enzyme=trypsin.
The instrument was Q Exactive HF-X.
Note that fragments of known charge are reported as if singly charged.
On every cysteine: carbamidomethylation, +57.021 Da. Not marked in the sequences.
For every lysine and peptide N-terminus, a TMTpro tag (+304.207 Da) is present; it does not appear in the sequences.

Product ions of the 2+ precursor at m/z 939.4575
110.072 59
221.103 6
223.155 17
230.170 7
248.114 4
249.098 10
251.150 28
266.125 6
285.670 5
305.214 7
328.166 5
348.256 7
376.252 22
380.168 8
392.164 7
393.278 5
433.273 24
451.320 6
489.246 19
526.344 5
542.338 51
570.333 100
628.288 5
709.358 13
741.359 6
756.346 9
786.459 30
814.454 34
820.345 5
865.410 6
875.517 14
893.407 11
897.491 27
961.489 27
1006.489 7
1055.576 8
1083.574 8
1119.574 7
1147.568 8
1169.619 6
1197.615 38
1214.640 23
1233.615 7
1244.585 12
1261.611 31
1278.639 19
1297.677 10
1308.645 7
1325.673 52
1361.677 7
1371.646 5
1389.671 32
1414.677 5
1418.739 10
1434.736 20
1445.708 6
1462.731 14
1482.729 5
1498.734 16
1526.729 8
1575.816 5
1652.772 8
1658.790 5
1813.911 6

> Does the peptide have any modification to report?
Yes, this peptide has oxidation on M6.

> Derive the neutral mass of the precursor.
By the relation M = (m/z − 1.00728) × 2, M is 1876.900 Da.

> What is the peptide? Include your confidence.
AGHPFM[+15.9949]WNQHLGY (confidence 0.95)

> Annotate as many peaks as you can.
- 570.33: b3
- 110.07: immonium H
- 1325.67: b9-CH4SO
- 542.34: a3
- 1197.62: b8-CH4SO
- 814.45: b5
- 1389.67: b9
- 1261.61: b8
- 786.46: a5
- 251.15: internal HL
- 897.49: b6-CH4SO
- 961.49: b6
- 433.27: b2
- 376.25: b1
- 489.25: y4
- 223.16: internal HL-CO
- 1498.73: a10
- 1462.73: b10-CH4SO
- 1244.59: b8-NH3
- 1526.73: b10
- 1147.57: b7
- 380.17: internal NQH
- 1083.57: b7-CH4SO
- 1119.57: a7
- 1361.68: a9
- 1233.62: a8
- 348.26: a1
- 305.21: tag ion
- 392.16: internal PFM[+15.9949]
- 266.13: internal QH
- 1575.82: b11-CH4SO
- 820.35: internal PFM[+15.9949]WNQ

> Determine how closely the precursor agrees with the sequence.
0.0 ppm, based on a calculated m/z of 939.4575.

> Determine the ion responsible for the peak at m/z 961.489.
Peak m/z 961.489 -> b6: the first 6 residues (AGHPFM), charge 1+.